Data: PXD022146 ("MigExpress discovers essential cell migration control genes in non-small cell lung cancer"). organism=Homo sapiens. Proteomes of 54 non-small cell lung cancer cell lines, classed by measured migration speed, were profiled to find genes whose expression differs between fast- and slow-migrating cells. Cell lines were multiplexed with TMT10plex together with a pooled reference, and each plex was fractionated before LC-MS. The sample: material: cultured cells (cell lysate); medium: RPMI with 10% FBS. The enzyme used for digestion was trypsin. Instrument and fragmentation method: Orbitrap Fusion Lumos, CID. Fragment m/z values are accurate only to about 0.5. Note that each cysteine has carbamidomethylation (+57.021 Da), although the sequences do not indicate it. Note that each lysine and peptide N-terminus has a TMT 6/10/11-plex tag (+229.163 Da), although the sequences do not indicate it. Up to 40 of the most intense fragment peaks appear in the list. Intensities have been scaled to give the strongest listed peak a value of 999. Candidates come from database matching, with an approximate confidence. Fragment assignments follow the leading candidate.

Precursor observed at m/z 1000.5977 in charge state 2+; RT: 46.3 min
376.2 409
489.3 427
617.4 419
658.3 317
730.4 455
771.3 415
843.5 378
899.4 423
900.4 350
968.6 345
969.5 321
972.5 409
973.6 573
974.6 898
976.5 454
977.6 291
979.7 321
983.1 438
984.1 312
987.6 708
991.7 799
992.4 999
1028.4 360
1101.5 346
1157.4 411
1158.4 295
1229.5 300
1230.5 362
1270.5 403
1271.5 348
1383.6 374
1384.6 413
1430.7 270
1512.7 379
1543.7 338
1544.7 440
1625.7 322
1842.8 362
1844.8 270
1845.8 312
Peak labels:
376.2: y1 +K
489.3: y2 +L
617.4: y3 +Q
730.4: y4 +L
843.5: y5 +L
972.5: y6 +E
1101.5: y7 +E
1229.5: y8 +Q
1543.7: y11 +NSL
658.3: b4
771.3: b5 +L
899.4: b6 +Q
1028.4: b7 +E
1157.4: b8 +E
1270.5: b9 +L
1383.6: b10 +L
991.7: precursor-18^2
992.4: precursor-17^2
1158.4: b8 isotope
1271.5: b9 isotope
Proposed sequence: NINSLQEELLQLK
Confidence: 99%
Other possibilities: none
Modifications: only the fixed ones
Formula: C83[13C]8H156N20[15N]2O27
Mass error: +4.5 ppm
Matched intensity: 51%
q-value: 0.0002
Protein match: GRIP and coiled-coil domain-containing protein 2 (GCC2, Q8IWJ2)
Location: 233-245
Taxon: Homo sapiens
Measured neutral mass: 1999.181 Da
Order taken from the database: N1-I2, N3-S4